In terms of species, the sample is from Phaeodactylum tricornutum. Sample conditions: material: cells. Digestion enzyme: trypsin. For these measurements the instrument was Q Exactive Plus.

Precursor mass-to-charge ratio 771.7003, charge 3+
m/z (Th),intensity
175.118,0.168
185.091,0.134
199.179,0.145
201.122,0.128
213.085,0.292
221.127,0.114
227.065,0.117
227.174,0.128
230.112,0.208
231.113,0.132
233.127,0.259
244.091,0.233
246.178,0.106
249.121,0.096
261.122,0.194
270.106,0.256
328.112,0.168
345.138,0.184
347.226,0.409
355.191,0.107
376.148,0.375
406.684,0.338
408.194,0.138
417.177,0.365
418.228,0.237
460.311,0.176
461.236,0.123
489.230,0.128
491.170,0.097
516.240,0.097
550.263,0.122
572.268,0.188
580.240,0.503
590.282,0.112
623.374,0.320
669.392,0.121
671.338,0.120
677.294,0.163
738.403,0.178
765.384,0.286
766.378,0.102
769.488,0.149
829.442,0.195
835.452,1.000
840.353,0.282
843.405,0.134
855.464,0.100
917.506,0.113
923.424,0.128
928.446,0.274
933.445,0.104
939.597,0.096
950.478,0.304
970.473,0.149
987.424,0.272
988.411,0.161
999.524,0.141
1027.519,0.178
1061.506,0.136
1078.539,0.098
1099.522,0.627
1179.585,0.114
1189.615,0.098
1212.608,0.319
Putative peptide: YPTAM[+15.9949]PYFFTQDPDYITVK - 99%
Mods: oxidation on M5; Molecular formula: C110H153N21O32S; Matched intensity: 49%; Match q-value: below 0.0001; Protein match: Gfo/Idh/MocA-like oxidoreductase N-terminal domain-containing protein (PHATRDRAFT_49287, B7GA38); Protein's organism: Phaeodactylum tricornutum; Neutral mass: 2312.079 Da; Order not shown by the fragments: Y1-P2, T3-M5, V18-K19
Fragment annotation:
mz,ion
246.178,y2
347.226,y3
460.311,y4
623.374,y5
738.403,y6
835.452,y7
418.228,y7^2
950.478,y8
1078.539,y9
1179.585,y10
261.122,b2
580.240,b5
677.294,b6
840.353,b7
987.424,b8
933.445,y8-NH3
1061.506,y9-NH3
516.240,b5-CH4SO
923.424,b8-CH4SO
233.127,a2
328.112,int(DPD)
345.138,int(TQD)
376.148,int(PDY)
417.177,int(PTAM[+15.9949])
489.230,int(PDYI)
590.282,int(PDYIT)